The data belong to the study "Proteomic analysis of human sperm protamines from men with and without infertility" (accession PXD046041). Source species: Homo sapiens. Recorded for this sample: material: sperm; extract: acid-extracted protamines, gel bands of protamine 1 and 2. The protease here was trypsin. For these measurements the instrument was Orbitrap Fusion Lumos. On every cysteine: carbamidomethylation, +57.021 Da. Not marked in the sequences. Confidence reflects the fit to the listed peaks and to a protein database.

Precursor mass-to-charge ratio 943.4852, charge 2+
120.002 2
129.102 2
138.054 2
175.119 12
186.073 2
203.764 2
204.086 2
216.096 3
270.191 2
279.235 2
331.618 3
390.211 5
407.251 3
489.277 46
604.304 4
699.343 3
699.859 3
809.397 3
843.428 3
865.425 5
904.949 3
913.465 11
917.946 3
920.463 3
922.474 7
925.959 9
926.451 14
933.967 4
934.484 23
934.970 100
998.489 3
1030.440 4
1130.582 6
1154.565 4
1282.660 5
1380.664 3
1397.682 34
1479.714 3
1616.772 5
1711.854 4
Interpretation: RLHYGENGVQKDVSQR
Conf.: 0.99
Modifications: none
Chemical formula: C79H128N28O26
Calculated monoisotopic mass: 1884.9555 Da
Error: +0.2 ppm
Cleavages seen: 9 of 15
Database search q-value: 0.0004
Organism: Homo sapiens
Measured neutral mass: 1884.956 Da
Residues whose order the peaks leave open: Y4-E6, N7-Q10, S14-Q15
Annotation:
120.002 2 ?
129.102 2 ?
138.054 2 ?
175.119 12 y(1)
186.073 2 ?
203.764 2 ?
204.086 2 ?
216.096 3 int(SQ)
270.191 2 b(2)
279.235 2 ?
331.618 3 ?
390.211 5 y(3)
407.251 3 b(3)
489.277 46 y(4)
604.304 4 y(5)
699.343 3 b(12)²⁺
699.859 3 ?
809.397 3 ?
843.428 3 y(7)-NH3
865.425 5 y(15)²⁺
904.949 3 ?
913.465 11 ?
917.946 3 ?
920.463 3 ?
922.474 7 ?
925.959 9 ?
926.451 14 ?
933.967 4 ?
934.484 23 parent-H2O²⁺
934.970 100 parent-NH3²⁺
998.489 3 ?
1030.440 4 ?
1130.582 6 y(10)
1154.565 4 b(10)
1282.660 5 b(11)
1380.664 3 b(12)-NH3
1397.682 34 b(12)
1479.714 3 y(13)
1616.772 5 y(14)
1711.854 4 b(15)